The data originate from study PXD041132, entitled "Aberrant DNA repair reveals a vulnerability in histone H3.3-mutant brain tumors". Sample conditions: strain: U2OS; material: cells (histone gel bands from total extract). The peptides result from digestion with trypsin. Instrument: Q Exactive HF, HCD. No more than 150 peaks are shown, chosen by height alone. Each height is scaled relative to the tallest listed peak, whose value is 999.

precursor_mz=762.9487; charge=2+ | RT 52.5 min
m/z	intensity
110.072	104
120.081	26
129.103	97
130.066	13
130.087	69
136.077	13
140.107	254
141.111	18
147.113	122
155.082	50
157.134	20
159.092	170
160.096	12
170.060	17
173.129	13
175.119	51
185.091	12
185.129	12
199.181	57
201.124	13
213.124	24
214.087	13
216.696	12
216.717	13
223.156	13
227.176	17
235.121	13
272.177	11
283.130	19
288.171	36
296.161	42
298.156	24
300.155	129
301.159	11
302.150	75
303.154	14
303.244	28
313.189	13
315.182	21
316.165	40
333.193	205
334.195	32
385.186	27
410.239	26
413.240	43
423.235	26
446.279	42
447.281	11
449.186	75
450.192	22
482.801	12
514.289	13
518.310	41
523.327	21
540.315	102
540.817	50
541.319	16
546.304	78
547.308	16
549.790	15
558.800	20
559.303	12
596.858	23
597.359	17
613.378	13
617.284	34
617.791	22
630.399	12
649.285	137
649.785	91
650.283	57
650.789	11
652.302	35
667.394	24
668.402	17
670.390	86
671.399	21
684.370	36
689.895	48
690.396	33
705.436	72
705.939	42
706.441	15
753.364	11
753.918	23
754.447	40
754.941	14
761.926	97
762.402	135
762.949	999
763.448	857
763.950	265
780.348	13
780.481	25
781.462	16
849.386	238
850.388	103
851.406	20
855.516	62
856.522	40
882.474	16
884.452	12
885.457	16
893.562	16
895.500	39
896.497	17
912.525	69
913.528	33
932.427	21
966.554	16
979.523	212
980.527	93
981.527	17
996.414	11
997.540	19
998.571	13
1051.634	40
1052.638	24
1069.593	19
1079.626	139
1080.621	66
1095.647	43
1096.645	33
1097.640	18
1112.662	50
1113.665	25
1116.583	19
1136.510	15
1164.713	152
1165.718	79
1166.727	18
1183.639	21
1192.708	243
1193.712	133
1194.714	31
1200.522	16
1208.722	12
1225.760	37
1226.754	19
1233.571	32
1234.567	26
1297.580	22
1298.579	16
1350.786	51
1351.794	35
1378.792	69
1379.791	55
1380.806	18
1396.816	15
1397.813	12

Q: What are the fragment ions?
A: y(1)-H2O at 129.10, y(1)-NH3 at 130.09, y(1) at 147.11, PG internal at 155.08, Imm-W at 159.09, Imm-W 13C at 160.10, b(2)-NH3 at 283.13, b(2) at 300.16, b(2) 13C at 301.16, GAK(prop) internal at 313.19, y(2)-H2O at 315.18, y(2)-NH3 at 316.17, y(2) at 333.19, y(2) 13C at 334.20, PGAK(prop) internal at 410.24, b(3) at 413.24, y(3) at 446.28, y(3) 13C at 447.28, b(4) at 514.29, PGAK(prop)L internal at 523.33, b(9)++ at 540.32, b(9)++ 13C at 540.82, b(9)++ 13C2 at 541.32, b(10)++ at 596.86, b(10)++ 13C at 597.36, y(10)++ at 613.38, y(4) at 630.40, b(5) at 670.39, b(5) 13C at 671.40, b(11)++ at 689.90, b(11)++ 13C at 690.40, y(11)++ at 705.44, y(11)++ 13C at 705.94, y(11)++ 13C2 at 706.44, p++ at 762.95, p++ 13C at 763.45, p++ 13C2 at 763.95, y(7) at 855.52, y(7) 13C at 856.52, b(8) at 895.50, b(8) 13C at 896.50, a(9) at 1051.63, a(9) 13C at 1052.64, b(9) at 1079.63, b(9) 13C at 1080.62, y(9) at 1112.66, y(9) 13C at 1113.67, a(10) at 1164.71, a(10) 13C at 1165.72, a(10) 13C2 at 1166.73, b(10) at 1192.71, b(10) 13C at 1193.71, b(10) 13C2 at 1194.71, y(10)-NH3 at 1208.72, a(11) at 1350.79, a(11) 13C at 1351.79, b(11) at 1378.79, b(11) 13C at 1379.79, b(11) 13C2 at 1380.81

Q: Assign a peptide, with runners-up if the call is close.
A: DK(prop)ITRPGAK(prop)LWK - probable

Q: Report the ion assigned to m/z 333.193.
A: m/z 333.193 is identified as y(2), representing the last 2 residues (WK), charge 1+.

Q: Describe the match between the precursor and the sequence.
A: A theoretical m/z of 762.9485 puts the error at +0.3 ppm.